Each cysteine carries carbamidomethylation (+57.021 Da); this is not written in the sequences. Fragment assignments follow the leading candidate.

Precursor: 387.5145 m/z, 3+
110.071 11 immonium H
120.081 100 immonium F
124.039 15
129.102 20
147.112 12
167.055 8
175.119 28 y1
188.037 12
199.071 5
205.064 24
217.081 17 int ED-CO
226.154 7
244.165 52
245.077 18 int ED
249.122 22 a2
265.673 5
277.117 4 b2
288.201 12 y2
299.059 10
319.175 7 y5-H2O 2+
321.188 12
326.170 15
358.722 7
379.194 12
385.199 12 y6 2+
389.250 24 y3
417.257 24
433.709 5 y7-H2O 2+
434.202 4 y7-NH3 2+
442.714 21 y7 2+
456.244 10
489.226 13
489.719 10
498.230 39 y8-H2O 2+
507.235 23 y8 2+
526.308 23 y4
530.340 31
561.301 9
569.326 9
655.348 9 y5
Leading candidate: FEDNEHTLR - 0.99
Formula: C49H73N15O18; Calculated mass: 1159.5258 Da; Precursor mass error: -3.6 ppm; Bond coverage: 8 of 8; Protein match: Unconventional myosin-IXa (MYO9A, B2RTY4); Residues: 11-19; Species: Homo sapiens; Observed mass: 1159.522 Da; Order taken from the database: none

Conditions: Taxon: Homo sapiens. The peptides result from digestion with trypsin. The peptide ions were fragmented by HCD.